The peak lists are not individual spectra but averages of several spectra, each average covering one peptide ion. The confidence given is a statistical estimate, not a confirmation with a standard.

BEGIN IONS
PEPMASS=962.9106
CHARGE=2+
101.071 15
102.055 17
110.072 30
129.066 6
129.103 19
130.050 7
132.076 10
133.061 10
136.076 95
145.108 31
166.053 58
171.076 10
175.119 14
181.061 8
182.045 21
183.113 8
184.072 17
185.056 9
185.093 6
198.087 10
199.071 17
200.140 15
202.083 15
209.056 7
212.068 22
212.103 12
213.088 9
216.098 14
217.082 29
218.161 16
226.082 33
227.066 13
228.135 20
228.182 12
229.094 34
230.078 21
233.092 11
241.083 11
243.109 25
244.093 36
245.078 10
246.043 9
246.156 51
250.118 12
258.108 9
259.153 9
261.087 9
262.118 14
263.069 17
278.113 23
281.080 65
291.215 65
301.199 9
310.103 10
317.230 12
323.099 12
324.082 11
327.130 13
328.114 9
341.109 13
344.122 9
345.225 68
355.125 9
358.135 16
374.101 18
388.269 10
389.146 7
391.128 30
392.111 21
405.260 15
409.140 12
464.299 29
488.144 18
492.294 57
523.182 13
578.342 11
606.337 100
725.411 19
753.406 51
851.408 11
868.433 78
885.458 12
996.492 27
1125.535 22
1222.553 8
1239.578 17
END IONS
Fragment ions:
101.07: Q immonium
102.06: E immonium
136.08: Y immonium
145.11: cleaved tag
166.05: y1+
216.10: internal-DQ-CO
217.08: y2-CH4SO+
218.16: a1+
243.11: internal-NQ
244.09: internal-DQ
246.16: b1+
250.12: internal-NY-CO
258.11: internal-QE
262.12: internal-FN
263.07: y2-H2O+
278.11: internal-NY
281.08: y2+
317.23: a2+
345.23: b2+
358.14: internal-NQD
391.13: y3-H2O+
392.11: y3-NH3+
409.14: y3+
464.30: a3+
492.29: b3+
523.18: y4+
578.34: a4+
606.34: b4+
725.41: a5+
753.41: b5+
851.41: b6-NH3+
868.43: b6+
996.49: b7+
1125.54: b8+
1222.55: b9-NH3+
1239.58: b9+
Interpretation: [+144.1021]-TVFNFDQENYNQDM[+15.9949] [99%]
PTMs: an iTRAQ 4-plex tag on the N-terminus and oxidation on M14
Chemical formula: C80[13C]3H117N20[15N]O30S
Share of listed intensity explained: 61%
Bonds covered: 13 of 13

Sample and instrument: Sample origin: Plasmodium falciparum. Peptide fragmentation: HCD.